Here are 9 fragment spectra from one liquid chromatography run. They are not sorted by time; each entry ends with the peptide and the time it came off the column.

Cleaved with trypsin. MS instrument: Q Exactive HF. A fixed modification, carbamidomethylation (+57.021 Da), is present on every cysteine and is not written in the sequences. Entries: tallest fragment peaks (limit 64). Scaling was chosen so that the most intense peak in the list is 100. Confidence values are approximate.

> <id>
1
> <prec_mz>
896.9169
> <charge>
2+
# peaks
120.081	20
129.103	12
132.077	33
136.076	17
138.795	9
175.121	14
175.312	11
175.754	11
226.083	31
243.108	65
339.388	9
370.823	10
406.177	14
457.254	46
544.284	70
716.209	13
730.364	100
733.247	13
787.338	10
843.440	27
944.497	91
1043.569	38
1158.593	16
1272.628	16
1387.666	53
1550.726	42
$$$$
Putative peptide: NQYDNDVTIWSPQGR [confident, 99%]
Fragment annotation: Imm-Y 136.076 | y(1) 175.121 | b(2)-NH3 226.083 | b(2) 243.108 | b(3) 406.177 | y(4) 457.254 | y(5) 544.284 | y(6) 730.364 | b(6)-NH3 733.247 | y(7) 843.440 | y(8) 944.497 | y(9) 1043.569 | y(10) 1158.593 | y(11) 1272.628 | y(12) 1387.666 | y(13) 1550.726
Elution time: 69.6 minutes

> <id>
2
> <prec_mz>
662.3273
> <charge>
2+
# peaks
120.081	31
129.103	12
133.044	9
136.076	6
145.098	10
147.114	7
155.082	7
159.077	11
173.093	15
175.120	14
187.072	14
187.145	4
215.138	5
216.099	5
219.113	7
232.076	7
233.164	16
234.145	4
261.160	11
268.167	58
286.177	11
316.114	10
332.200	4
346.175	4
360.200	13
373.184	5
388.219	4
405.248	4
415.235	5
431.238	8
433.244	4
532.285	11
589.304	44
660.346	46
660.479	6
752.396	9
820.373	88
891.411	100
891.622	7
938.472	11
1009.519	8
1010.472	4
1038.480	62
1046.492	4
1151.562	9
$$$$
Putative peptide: ATLFACAGTAGQR [confident, 99%]
Fragment annotation: Imm-F 120.081 | Imm-C(cam) 133.044 | a(2) 145.098 | b(2)-H2O 155.082 | internal GT 159.077 | b(2) 173.093 | y(1) 175.120 | internal TL-CO 187.145 | internal TL 215.138 | internal FA 219.113 | internal AC 232.076 | internal LF-CO 233.164 | internal LF 261.160 | b(3)-H2O 268.167 | b(3) 286.177 | internal LFA 332.200 | y(3) 360.200 | a(4) 405.248 | b(4)-H2O 415.235 | y(4) 431.238 | b(4) 433.244 | y(5) 532.285 | y(6) 589.304 | y(7) 660.346 | y(8) 820.373 | y(9) 891.411 | y(10) 1038.480 | y(11) 1151.562
Elution time: 41.0 minutes

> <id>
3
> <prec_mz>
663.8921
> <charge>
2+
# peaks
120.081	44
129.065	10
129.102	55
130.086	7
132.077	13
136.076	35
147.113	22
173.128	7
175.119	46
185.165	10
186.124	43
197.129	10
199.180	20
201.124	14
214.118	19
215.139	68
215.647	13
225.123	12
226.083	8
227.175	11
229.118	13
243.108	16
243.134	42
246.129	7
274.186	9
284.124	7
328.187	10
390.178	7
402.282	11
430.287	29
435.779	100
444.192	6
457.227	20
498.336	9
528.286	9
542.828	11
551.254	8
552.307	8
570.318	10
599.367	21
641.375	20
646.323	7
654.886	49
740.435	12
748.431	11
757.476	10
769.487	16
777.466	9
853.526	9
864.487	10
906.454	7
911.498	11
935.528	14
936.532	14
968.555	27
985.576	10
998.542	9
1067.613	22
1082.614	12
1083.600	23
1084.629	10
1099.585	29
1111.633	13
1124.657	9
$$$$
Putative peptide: EIVDLVLDRVR [confident, 99%]
Fragment annotation: y(1) 175.119 | internal DL-CO 201.124 | a(2) 215.139 | b(2)-H2O 225.123 | internal DL 229.118 | b(2) 243.134 | y(2) 274.186 | internal IVD 328.187 | y(3) 430.287 | y(7)^2 435.779 | b(4) 457.227 | y(4)-NH3 528.286 | y(9)^2 542.828 | b(5)-H2O 552.307 | b(5) 570.318 | y(10)^2 599.367 | y(5)-NH3 641.375 | precursor-H2O^2 654.886 | y(6)-NH3 740.435 | y(6) 757.476 | y(7)-NH3 853.526 | y(8)-NH3 968.555 | y(8) 985.576 | y(9)-NH3 1067.613 | y(9) 1084.629
Elution time: 81.2 minutes

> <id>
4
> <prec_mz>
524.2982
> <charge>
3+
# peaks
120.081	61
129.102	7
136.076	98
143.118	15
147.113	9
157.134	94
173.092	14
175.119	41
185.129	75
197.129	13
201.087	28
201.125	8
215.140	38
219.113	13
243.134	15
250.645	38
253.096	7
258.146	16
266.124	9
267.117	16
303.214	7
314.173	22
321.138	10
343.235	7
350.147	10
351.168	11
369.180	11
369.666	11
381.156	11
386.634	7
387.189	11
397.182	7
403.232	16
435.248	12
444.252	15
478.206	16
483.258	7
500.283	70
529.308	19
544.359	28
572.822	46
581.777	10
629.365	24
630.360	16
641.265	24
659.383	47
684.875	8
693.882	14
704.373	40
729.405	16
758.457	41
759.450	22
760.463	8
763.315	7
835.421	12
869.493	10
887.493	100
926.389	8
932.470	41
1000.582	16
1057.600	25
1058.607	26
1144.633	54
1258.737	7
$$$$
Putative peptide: LAELSGIEVDQIRK [confident, 99%]
Fragment annotation: y(1)-H2O 129.102 | y(1) 147.113 | a(2) 157.134 | internal AE-CO 173.092 | b(2) 185.129 | internal AE 201.087 | internal LS 201.125 | internal EL-CO 215.140 | internal EL 243.134 | internal LSG 258.146 | y(2) 303.214 | b(3) 314.173 | internal ELSG 387.189 | y(7)-H2O^2 435.248 | y(7)^2 444.252 | y(9)^2 529.308 | y(4) 544.359 | y(10)^2 572.822 | y(11)^2 629.365 | y(5) 659.383 | y(12)-H2O^2 684.875 | y(12)^2 693.882 | b(13)-NH3^2 704.373 | y(13)^2 729.405 | y(6) 758.457 | y(7)-H2O 869.493 | y(7) 887.493 | y(8) 1000.582 | y(9) 1057.600 | y(9)+i 1058.607 | y(10) 1144.633
Likely co-fragmented peptide: YPDHQPMGFPLDR (3+, m/z 524.91): y(1) 175.119 | y(3) 403.232 | y(4) 500.283 | b(5) 641.265 | b(8) 926.389 | y(8) 932.470
Elution time: 57.5 minutes

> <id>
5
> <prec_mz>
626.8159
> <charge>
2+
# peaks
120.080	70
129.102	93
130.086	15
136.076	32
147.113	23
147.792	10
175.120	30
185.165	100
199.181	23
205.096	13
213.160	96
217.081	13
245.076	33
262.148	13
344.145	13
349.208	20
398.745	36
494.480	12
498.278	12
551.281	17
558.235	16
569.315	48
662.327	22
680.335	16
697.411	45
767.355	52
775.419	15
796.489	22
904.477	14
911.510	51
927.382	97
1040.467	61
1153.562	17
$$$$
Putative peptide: VLICSEEQFK [confident, 99%]
Fragment annotation: Imm-F 120.080 | y(1)-H2O 129.102 | y(1)-NH3 130.086 | y(1) 147.113 | a(2) 185.165 | b(2) 213.160 | internal SE 217.081 | y(4) 551.281 | y(5)-H2O 662.327 | y(5) 680.335 | y(6) 767.355 | y(7) 927.382 | y(8) 1040.467 | y(9) 1153.562
Elution time: 45.9 minutes

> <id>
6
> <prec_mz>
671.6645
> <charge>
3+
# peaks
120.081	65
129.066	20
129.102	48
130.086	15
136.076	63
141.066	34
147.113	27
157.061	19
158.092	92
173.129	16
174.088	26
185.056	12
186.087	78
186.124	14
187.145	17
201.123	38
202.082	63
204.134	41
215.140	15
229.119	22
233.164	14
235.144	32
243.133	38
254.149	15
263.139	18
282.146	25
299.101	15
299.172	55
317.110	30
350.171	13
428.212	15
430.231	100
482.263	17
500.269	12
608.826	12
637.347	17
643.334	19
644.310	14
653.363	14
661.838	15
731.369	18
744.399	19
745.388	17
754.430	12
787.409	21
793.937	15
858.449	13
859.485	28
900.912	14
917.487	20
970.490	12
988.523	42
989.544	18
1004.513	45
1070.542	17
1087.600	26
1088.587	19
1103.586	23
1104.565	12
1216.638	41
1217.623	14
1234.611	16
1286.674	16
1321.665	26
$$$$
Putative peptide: NSDIYVSMVSYTHQVAAK [confident, 99%]
Fragment annotation: y(1)-H2O 129.102 | y(1)-NH3 130.086 | Imm-Y 136.076 | y(1) 147.113 | a(2) 174.088 | b(2)-NH3 185.056 | y(2)-NH3 201.123 | b(2) 202.082 | b(3)-H2O 299.101 | internal QVA 299.172 | b(3) 317.110 | internal YVS 350.171 | y(6) 653.363 | y(7) 754.430 | y(8) 917.487 | y(9) 1004.513 | y(10) 1103.586 | y(11)-H2O 1216.638 | y(11) 1234.611 | y(12) 1321.665
Elution time: 70.3 minutes

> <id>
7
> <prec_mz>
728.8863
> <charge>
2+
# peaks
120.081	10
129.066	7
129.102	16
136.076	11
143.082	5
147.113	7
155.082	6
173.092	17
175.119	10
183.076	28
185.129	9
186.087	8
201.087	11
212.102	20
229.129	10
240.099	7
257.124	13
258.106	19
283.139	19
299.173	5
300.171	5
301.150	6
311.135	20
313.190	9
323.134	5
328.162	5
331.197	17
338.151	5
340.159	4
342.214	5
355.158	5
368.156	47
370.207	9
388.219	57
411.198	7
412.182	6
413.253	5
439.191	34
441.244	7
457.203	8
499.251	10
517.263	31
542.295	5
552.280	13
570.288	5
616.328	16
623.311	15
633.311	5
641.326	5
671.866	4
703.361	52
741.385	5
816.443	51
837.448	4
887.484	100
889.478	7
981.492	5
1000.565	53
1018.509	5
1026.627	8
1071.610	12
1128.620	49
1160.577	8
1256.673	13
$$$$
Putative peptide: EAGAGALAISVEGPSK [confident, 99%]
Fragment annotation: internal AG 129.066 | y(1)-H2O 129.102 | y(1) 147.113 | internal GP 155.082 | a(2) 173.092 | b(2)-H2O 183.076 | internal AL 185.129 | internal GAG 186.087 | b(2) 201.087 | b(3)-H2O 240.099 | internal AGAG 257.124 | b(3) 258.106 | b(4)-H2O 311.135 | y(3)-H2O 313.190 | y(3) 331.197 | b(5)-H2O 368.156 | y(4)-H2O 370.207 | y(4) 388.219 | b(6)-H2O 439.191 | b(6) 457.203 | y(5)-H2O 499.251 | y(5) 517.263 | a(7) 542.295 | b(7)-H2O 552.280 | b(7) 570.288 | y(6) 616.328 | b(8)-H2O 623.311 | b(8) 641.326 | y(7) 703.361 | y(8) 816.443 | y(9) 887.484 | y(10) 1000.565 | y(11) 1071.610 | y(12) 1128.620 | y(14) 1256.673
Elution time: 56.2 minutes

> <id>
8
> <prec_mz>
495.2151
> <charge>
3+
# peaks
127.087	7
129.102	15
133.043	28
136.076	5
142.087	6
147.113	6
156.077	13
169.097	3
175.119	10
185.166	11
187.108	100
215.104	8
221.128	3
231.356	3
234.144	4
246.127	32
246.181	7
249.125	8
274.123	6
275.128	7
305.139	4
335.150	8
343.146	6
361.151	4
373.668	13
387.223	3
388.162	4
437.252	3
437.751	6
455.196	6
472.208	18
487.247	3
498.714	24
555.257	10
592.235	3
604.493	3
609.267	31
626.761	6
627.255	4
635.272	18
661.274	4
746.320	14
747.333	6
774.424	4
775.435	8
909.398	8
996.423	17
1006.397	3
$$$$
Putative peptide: DVCISYHHHCR [confident, 99%]
Fragment annotation: Imm-C(cam) 133.043 | Imm-Y 136.076 | y(1) 175.119 | a(2) 187.108 | b(2) 215.104 | internal CI-CO 246.127 | internal CI 274.123 | y(4)^2 305.139 | y(2) 335.150 | internal CIS-H2O 343.146 | internal CIS 361.151 | y(5)^2 373.668 | internal SYH 388.162 | y(6)^2 455.196 | y(3) 472.208 | y(7)^2 498.714 | y(8)^2 555.257 | y(4) 609.267 | y(9)-NH3^2 626.761 | y(9)^2 635.272 | y(5) 746.320 | y(6) 909.398 | y(7) 996.423
Elution time: 7.2 minutes

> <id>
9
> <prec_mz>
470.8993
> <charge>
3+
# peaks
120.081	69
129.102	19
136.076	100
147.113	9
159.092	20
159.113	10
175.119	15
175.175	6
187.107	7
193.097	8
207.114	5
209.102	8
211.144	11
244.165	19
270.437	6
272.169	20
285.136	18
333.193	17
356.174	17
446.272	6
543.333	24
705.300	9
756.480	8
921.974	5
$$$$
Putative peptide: FHAYEGYPLWK [confident, 99%]
Fragment annotation: Imm-F 120.081 | y(1)-H2O 129.102 | Imm-Y 136.076 | y(1) 147.113 | Imm-W 159.092 | internal HA 209.102 | internal PL 211.144 | y(4)^2 272.169 | b(2) 285.136 | y(2) 333.193 | b(3) 356.174 | y(3) 446.272 | y(4) 543.333 | b(6) 705.300
Elution time: 64.7 minutes